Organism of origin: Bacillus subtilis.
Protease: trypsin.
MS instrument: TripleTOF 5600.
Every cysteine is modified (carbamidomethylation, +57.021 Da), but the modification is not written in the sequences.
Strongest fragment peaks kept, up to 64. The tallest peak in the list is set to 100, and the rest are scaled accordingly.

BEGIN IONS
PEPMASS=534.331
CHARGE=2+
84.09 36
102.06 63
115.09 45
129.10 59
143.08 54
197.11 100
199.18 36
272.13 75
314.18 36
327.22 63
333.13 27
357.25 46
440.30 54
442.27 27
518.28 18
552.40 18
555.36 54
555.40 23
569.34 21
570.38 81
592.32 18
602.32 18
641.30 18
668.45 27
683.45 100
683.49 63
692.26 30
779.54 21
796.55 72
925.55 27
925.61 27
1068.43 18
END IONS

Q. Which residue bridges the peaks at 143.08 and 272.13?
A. Gap 129.05: glutamate (E), residue mass 129.04.

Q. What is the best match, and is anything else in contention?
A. AAELLGRPLK, probability 0.99

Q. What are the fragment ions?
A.
683.45,y6
570.38,y5
272.13,b3
796.55,y7
327.22,int(LGR)
129.10,y1-H2O
143.08,b2
440.30,int(LLGR)
357.25,y3
115.09,a2
314.18,int(AEL)
925.61,y8
779.54,y7-NH3

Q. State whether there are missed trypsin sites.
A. No missed sites.